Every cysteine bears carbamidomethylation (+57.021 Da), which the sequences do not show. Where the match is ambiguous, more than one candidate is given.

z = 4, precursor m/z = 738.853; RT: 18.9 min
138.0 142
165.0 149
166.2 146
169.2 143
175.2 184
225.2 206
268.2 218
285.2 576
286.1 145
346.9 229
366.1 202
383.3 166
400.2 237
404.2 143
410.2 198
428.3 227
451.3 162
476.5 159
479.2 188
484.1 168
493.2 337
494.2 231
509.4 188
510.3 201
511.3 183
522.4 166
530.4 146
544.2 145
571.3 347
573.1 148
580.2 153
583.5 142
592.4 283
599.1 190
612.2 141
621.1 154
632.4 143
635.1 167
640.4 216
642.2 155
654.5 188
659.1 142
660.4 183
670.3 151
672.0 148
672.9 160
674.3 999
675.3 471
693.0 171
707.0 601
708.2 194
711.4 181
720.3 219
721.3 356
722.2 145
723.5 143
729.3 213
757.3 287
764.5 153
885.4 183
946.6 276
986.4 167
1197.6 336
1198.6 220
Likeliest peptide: FHSHPGTHCPSPAVKDPNTQSVGNPQR 0.99
Modifications: only the fixed ones | Monoisotopic mass: 2951.3845 Da | Matched intensity: 30% | Source protein: GTPase Era, mitochondrial (ERAL1, O75616) | Protein positions: 270-296 | Termini: one end was not made by the enzyme
Assigned peaks: 175.2: y1 +R; 400.2: y3 +PQ; 571.3: y5 +GN; 670.3: y6 +V; 757.3: y7 +S; 885.4: y8 +Q; 986.4: y9 +T; 1197.6: y11 +PN; 721.3: y13++ +KD; 946.6: y18++; 285.2: b2 +FH; 451.3: b8++; 672.0: b12++; 707.0: b13++ +A; 1198.6: y11 13C

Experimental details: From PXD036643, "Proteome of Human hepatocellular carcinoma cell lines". organism=Homo sapiens. Recorded for this sample: run type: fraction series; strain: HCCLM3; material: cultured cells; health: hepatocellular carcinoma; medium: DMEM with 10% fetal bovine serum; extract: whole-cell lysate tryptic peptides, high-pH reversed-phase fractionated; fraction: 4. Protein cleavage by trypsin. MS/MS on Q Exactive HF, fragmentation by HCD. Expect fragment mass errors of up to 0.5 m/z.